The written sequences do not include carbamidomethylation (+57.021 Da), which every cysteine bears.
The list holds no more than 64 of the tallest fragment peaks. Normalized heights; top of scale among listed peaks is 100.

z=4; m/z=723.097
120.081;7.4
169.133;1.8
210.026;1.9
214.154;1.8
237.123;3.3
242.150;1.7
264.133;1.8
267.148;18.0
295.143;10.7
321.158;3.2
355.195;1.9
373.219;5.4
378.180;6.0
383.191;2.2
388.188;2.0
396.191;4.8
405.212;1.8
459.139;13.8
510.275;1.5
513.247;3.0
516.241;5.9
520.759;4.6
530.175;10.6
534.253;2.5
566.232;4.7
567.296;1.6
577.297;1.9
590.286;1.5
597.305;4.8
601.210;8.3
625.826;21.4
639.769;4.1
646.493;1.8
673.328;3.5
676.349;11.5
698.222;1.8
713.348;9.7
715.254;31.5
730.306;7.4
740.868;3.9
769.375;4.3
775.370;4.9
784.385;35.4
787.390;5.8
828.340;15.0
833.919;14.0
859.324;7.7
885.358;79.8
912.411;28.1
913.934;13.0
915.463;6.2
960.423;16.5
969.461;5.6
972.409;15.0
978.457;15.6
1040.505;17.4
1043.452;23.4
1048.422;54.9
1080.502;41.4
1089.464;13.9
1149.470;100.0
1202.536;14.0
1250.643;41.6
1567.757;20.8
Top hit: QYLEPVGFECVSETPLKEGESHPTR (firm, 99%)
PTMs: only the fixed ones
Bonds covered: 17 of 24
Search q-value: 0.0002
Protein match: Thiopurine S-methyltransferase (PPAR00522_LOCUS8083, A0A6U0VE35)
Protein positions: 243-267
Precursor neutral mass: 2888.359 Da
Labelled peaks:
mz,ion
373.219,y_3+
510.275,y_4+
597.305,y_5+
912.411,y_8+
1040.505,y_9+
520.759,y_9++
577.297,y_10++
1250.643,y_11+
625.826,y_11++
676.349,y_12++
740.868,y_13++
1567.757,y_14+
784.385,y_14++
833.919,y_15++
913.934,y_16++
978.457,y_17++
1080.502,y_19++
405.212,b_3+
534.253,b_4+
787.390,b_7+
775.370,y_14-H2O++
969.461,y_17-H2O++
388.188,b_3-NH3+
516.241,b_4-H2O+
713.348,b_6-NH3+
769.375,b_7-H2O+
264.133,a_2+
383.191,internal EPVG
120.081,Imm-F

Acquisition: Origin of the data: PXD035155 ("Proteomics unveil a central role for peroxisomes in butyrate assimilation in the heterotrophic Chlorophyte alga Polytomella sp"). Organism of origin: Polytomella sp. SAG 198.80. Conditions of this sample: strain: SAG 198.80; material: cells; medium: HBP medium with butyrate (1 gC/L); time: exponential growth phase. Cleaved with trypsin. Spectra from Q Exactive HF.